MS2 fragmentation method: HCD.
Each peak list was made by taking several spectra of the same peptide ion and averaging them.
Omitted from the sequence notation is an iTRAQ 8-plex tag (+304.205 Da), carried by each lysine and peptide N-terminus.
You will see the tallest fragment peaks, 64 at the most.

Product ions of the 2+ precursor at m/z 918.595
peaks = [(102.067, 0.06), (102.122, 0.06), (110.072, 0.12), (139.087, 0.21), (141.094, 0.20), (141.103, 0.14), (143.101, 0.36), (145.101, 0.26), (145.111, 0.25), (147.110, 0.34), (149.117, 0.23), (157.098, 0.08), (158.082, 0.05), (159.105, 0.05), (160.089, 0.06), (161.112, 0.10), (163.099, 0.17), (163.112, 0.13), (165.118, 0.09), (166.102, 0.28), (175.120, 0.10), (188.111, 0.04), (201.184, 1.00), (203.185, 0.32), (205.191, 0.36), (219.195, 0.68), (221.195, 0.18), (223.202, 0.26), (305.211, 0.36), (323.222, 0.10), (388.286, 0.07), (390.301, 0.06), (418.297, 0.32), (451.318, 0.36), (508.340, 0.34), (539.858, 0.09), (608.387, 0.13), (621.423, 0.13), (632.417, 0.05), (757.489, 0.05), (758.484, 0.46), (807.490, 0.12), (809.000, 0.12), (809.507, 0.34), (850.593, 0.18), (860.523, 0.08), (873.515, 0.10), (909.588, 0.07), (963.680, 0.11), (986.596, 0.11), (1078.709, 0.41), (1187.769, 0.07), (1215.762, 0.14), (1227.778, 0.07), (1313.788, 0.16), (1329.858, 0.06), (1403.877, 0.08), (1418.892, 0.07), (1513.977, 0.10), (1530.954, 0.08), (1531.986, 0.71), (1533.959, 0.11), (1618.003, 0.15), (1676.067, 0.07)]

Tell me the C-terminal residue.
Lysine, written K.

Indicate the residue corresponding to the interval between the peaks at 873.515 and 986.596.
For a gap of 113.081, the match is leucine or isoleucine (L/I), with residue mass 113.084.

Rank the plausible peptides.
LKLDHLGK 99%

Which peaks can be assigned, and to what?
{"110.072": "immonium H", "305.211": "cleaved tag", "390.301": "a1", "418.297": "b1", "451.318": "y1", "508.340": "y2", "539.858": "b4++", "608.387": "b5++", "621.423": "y3", "758.484": "y4", "850.593": "b2", "873.515": "y5", "909.588": "precursor-H2O++", "963.680": "b3", "986.596": "y6", "1078.709": "b4", "1187.769": "a5", "1215.762": "b5", "1418.892": "y7"}